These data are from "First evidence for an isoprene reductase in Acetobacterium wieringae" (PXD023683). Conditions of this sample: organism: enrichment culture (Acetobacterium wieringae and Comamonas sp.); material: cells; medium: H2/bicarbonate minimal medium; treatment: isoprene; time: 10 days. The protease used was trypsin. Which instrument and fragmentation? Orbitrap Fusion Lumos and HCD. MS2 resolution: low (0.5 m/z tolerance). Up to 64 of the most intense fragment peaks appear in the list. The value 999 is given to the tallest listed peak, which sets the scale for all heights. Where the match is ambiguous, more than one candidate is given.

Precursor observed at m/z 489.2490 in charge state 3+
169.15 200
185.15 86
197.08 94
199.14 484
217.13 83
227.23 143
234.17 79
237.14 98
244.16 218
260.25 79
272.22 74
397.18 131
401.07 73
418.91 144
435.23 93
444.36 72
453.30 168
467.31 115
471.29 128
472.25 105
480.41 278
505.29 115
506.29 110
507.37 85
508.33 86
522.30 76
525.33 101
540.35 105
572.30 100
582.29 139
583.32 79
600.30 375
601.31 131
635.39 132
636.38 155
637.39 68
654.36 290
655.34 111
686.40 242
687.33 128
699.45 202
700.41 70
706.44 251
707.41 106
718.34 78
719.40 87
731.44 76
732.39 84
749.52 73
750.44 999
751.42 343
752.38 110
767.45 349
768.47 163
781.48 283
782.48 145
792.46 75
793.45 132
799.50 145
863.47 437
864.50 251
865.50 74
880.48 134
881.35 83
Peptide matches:
- HVDTFVLEQYSK | confident
Mods: none | Formula: C67H100N16O21 | Calculated mass: 1464.7249 Da | Error: +0.2 ppm | Share of listed intensity explained: 49% | Measured neutral mass: 1464.725 Da | Order not shown by the fragments: H1-V2, D3-T4, S11-K12
Identified fragments:
  199.14 y3^2
  217.13 y2-NH3
  227.23 b4^2
  234.17 y2
  237.14 b2
  397.18 y3
  435.23 b4-H2O
  453.30 b4
  471.29 b8^2
  508.33 y4-NH3
  525.33 y4
  572.30 a5
  582.29 b5-H2O
  600.30 b5
  601.31 b5 isotope
  636.38 y5-H2O
  654.36 y5
  655.34 y5 isotope
  699.45 b6
  700.41 b6 isotope
  749.52 y6-H2O
  750.44 y6-NH3
  751.42 y6-NH3 isotope
  767.45 y6
  768.47 y6 isotope